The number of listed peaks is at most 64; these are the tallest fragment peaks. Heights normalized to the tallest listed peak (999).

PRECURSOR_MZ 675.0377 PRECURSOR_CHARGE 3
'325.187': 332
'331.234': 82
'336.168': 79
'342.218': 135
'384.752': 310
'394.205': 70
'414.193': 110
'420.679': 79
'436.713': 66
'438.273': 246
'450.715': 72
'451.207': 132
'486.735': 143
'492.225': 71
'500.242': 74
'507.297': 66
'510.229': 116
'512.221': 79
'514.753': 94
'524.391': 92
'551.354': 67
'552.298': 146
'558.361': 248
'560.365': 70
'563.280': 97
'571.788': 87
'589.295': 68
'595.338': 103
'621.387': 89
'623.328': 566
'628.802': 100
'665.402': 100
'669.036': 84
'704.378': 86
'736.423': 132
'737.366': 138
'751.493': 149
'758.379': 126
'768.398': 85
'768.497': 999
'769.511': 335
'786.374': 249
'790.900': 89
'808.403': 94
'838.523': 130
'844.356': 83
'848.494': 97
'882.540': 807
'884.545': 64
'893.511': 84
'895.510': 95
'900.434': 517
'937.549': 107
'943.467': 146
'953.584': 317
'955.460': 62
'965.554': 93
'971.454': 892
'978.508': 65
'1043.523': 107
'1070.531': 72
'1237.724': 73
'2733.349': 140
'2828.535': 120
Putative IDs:
- DLHSGLYGGAVANPINILAK (fairly high, 90%)
Modified residues: none; Elemental formula: C91H147N25O27; Mass error: +0.7 ppm; Observed mass: 2022.091 Da; Order not fixed by the main ion series: D1-G5, L6-Y7, P14-I15, N16-I17, L18-K20
Peak labels:
* 768.497 = y7
* 971.454 = b10
* 882.540 = y8
* 900.434 = b9
* 325.187 = NPI internal
* 953.584 = y9
* 384.752 = y7²⁺
* 786.374 = b7
* 558.361 = y5
* 438.273 = PINI internal
* 943.467 = a10
* 758.379 = a7
* 510.229 = b5
* 669.036 = precursor-H2O³⁺
* 331.234 = y3
* 1237.724 = y13
* 1070.531 = b11
* 450.715 = b9²⁺
* 492.225 = b5-H2O
* 551.354 = PINIL internal

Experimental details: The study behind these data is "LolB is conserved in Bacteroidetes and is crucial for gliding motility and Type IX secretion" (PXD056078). The sample was taken from Flavobacterium johnsoniae. Peptides were produced with trypsin as the protease. Acquisition was done on timsTOF Pro.